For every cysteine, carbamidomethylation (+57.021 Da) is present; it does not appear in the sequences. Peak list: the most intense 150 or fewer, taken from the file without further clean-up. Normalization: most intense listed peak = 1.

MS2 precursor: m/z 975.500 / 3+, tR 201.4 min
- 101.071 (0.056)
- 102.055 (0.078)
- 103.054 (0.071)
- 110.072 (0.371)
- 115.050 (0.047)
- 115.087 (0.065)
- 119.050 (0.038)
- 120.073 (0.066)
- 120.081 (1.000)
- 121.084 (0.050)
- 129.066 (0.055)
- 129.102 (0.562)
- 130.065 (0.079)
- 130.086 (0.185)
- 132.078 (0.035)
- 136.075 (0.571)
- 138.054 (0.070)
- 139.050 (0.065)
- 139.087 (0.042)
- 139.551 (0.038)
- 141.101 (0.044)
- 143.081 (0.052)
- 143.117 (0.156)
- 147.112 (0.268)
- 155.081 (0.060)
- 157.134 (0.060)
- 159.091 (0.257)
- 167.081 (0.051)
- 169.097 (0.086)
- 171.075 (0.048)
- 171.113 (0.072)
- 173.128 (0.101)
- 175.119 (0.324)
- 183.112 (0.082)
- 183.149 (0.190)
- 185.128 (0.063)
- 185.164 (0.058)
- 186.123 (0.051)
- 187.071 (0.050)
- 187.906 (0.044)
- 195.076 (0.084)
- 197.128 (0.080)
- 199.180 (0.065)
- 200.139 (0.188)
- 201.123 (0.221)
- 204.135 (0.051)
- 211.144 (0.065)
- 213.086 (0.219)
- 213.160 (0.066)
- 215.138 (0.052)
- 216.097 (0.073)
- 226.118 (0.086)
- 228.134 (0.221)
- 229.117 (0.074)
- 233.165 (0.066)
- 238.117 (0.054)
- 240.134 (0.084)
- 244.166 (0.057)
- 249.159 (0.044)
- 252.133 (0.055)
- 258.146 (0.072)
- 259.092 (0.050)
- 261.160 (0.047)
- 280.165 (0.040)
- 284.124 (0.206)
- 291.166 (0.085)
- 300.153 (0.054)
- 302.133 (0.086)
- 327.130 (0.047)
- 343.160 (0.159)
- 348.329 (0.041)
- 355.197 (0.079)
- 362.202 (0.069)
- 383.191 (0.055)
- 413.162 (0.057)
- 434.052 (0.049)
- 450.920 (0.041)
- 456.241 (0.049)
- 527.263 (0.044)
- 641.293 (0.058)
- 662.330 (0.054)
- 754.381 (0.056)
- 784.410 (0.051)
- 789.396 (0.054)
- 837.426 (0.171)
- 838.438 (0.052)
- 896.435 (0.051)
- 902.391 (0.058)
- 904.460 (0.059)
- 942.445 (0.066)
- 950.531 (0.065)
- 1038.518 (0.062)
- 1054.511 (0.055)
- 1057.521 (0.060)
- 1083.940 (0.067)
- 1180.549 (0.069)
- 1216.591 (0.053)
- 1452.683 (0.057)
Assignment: ETAVFINISRGDVVNQDDLYQALASGK via the M+1 peak - tentative
Peak labels: 147.11 y1, 204.14 y2, 291.17 y3, 362.20 y4, 950.53 y9, 302.13 b3, 129.10 y1-18, 130.09 y1-17, 186.12 y2-18, 213.09 b2-18, 284.12 b3-18, 383.19 b4-18, 1216.59 b22-17^2, 102.06 a1, 216.10 internal ASG, 101.07 immonium Q, 120.08 immonium F, 136.08 immonium Y, 121.08 immonium F iso1

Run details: The specimen is from Homo sapiens. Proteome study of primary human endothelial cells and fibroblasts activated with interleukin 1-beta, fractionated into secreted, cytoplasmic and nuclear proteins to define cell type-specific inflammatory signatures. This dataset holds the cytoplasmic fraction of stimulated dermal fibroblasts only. Sample details: material: primary fibroblasts; treatment: interleukin 1-beta; extract: cytoplasmic fraction; method: Q Exactive, data-dependent, label-free. Peptides were produced with trypsin as the protease. Fragmentation mode: HCD.